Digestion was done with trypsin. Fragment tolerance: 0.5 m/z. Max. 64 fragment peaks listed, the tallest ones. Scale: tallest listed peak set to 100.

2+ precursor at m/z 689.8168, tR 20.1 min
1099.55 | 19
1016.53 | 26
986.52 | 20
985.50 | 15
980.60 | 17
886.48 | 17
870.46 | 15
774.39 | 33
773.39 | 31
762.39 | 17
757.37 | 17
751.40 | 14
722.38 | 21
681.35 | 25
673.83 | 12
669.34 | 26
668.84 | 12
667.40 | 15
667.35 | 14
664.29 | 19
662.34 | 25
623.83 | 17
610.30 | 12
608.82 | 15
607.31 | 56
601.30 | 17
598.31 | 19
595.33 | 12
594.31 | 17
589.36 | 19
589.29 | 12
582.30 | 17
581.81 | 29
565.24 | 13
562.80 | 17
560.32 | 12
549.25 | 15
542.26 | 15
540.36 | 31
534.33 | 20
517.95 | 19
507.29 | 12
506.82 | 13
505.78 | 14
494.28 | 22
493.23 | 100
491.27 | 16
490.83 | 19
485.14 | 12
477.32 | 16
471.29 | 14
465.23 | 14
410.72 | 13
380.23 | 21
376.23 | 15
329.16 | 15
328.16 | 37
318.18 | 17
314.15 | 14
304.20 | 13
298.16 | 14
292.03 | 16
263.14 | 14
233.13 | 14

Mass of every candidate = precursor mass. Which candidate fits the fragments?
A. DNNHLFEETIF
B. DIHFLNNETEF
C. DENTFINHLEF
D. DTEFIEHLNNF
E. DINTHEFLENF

Choice D (DTEFIEHLNNF). Matched b and y ions by option: 5 for A, 3 for B, 2 for C, 8 for D and 3 for E.

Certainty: very strong, 99%
Fragment annotation:
mz,ion
493.23,b4
607.31,b10(2+)
328.16,b3-H2O
773.39,y6
581.81,y9(2+)
1016.53,y8-NH3
494.28,b4 iso1
1099.55,b9
886.48,y7
318.18,a3
376.23,y3-H2O
985.50,b8
465.23,a4
263.14,y2-NH3
507.29,y4